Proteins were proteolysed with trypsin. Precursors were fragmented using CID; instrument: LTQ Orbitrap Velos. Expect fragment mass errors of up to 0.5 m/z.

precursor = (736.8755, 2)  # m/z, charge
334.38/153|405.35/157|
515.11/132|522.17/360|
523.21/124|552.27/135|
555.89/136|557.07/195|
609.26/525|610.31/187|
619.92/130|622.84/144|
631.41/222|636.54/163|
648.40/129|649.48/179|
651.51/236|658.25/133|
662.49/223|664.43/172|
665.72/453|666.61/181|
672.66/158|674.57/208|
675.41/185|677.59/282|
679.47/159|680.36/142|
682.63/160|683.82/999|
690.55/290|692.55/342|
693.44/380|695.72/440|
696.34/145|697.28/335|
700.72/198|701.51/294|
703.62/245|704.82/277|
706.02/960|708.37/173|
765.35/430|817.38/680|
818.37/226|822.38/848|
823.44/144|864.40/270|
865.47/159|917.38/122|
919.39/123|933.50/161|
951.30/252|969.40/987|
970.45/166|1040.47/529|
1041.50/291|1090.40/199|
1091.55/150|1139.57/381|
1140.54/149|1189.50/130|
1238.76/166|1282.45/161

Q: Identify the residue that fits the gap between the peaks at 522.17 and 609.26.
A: For a gap of 87.09, the match is serine (S), with residue mass 87.03.

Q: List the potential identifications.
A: YAVVAFGGVSPYDK
Estimated confidence: 99%

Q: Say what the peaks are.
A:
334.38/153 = unassigned|405.35/157 = unassigned|
515.11/132 = unassigned|522.17/360 = y4|
523.21/124 = y4 M+1|552.27/135 = unassigned|
555.89/136 = unassigned|557.07/195 = unassigned|
609.26/525 = y5|610.31/187 = y5 M+1|
619.92/130 = y12^2|622.84/144 = unassigned|
631.41/222 = unassigned|636.54/163 = unassigned|
648.40/129 = unassigned|649.48/179 = unassigned|
651.51/236 = unassigned|658.25/133 = unassigned|
662.49/223 = unassigned|664.43/172 = unassigned|
665.72/453 = unassigned|666.61/181 = unassigned|
672.66/158 = unassigned|674.57/208 = unassigned|
675.41/185 = unassigned|677.59/282 = unassigned|
679.47/159 = unassigned|680.36/142 = unassigned|
682.63/160 = unassigned|683.82/999 = unassigned|
690.55/290 = unassigned|692.55/342 = unassigned|
693.44/380 = unassigned|695.72/440 = unassigned|
696.34/145 = unassigned|697.28/335 = unassigned|
700.72/198 = unassigned|701.51/294 = unassigned|
703.62/245 = unassigned|704.82/277 = unassigned|
706.02/960 = unassigned|708.37/173 = b7 or y6|
765.35/430 = y7|817.38/680 = unassigned|
818.37/226 = unassigned|822.38/848 = y8|
823.44/144 = y8 M+1|864.40/270 = b9|
865.47/159 = b9 M+1|917.38/122 = unassigned|
919.39/123 = unassigned|933.50/161 = b10-18|
951.30/252 = unassigned|969.40/987 = y9|
970.45/166 = y9 M+1|1040.47/529 = y10|
1041.50/291 = y10 M+1|1090.40/199 = unassigned|
1091.55/150 = unassigned|1139.57/381 = y11|
1140.54/149 = y11 M+1|1189.50/130 = unassigned|
1238.76/166 = y12|1282.45/161 = unassigned